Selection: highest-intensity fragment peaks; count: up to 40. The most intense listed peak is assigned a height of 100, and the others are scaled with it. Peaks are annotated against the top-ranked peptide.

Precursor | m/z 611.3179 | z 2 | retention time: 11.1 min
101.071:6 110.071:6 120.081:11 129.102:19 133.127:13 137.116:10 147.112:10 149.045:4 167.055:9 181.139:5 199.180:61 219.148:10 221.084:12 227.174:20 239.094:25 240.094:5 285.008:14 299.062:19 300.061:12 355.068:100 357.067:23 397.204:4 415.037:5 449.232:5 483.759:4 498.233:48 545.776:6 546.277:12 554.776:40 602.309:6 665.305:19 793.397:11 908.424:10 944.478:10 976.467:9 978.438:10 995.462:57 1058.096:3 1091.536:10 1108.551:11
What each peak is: 147.112 y1 +K; 449.232 y4 +SNT; 665.305 y6 +SE; 793.397 y7 +K; 397.204 y7++; 908.424 y8 +D; 995.462 y9 +S; 498.233 y9++; 1108.551 y10 +L; 554.776 y10++; 227.174 b2 +IL; 129.102 y1-H2O; 978.438 y9-NH3; 545.776 y10-H2O++; 199.180 a2; 602.309 precursor-H2O++
Matches: {"ILSDKSESNTK": "firm"}
Calculated monoisotopic mass: 1220.6248 Da | Protein: Autophagy-related protein 2 homolog B (ATG2B, Q96BY7) | Protein positions: 1177-1187 | Neutral mass: 1220.621 Da | Stretches of unproven order: S6-E7, S8-T10

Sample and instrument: Species of origin: Homo sapiens. Conditions of this sample: extract: whole proteome; method: triplex SILAC (light/medium/heavy), basic reversed-phase fractionation, Q Exactive; silac mix: light lenalidomide 1 uM, medium lenalidomide 10 uM, heavy DMSO; fraction: 13. Proteins were digested with trypsin. Fragmentation | HCD.